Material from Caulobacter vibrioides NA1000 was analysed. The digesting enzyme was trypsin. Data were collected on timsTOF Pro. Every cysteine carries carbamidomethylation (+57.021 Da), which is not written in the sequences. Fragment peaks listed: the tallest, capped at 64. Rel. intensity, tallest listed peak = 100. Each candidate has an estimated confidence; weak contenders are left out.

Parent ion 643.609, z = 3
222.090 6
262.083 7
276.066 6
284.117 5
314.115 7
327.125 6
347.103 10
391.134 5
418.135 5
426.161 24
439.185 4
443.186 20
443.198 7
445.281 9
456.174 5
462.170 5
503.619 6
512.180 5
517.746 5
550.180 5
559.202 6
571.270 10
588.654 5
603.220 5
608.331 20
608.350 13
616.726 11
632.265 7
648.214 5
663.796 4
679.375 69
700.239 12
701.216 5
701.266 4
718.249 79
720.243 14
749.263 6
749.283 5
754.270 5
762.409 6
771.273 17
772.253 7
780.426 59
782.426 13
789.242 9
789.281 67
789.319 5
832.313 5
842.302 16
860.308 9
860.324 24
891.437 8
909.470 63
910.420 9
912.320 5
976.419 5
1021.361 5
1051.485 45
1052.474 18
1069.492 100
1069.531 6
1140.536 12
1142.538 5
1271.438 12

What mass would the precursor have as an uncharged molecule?
From (m/z − 1.00728) × 3 we get 1927.805 Da.

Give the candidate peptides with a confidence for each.
1. QGDAACDAACETAYNALK [99%]

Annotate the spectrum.
276.066  int CD
347.103  int ACD
426.161  b5-NH3
443.186  b5
445.281  y4
603.220  b6
608.331  y5
663.796  y12^2
679.375  y6
700.239  b7-H2O
701.216  b7-NH3
718.249  b7
762.409  y7-H2O
771.273  b8-H2O
772.253  b8-NH3
780.426  y7
789.281  b8
842.302  b9-H2O
860.324  b9
909.470  y8
1051.485  y9-H2O
1052.474  y9-NH3
1069.492  y9
1140.536  y10

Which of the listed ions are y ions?
y4, y5, y6, y7, y8, y9, y10 and y12.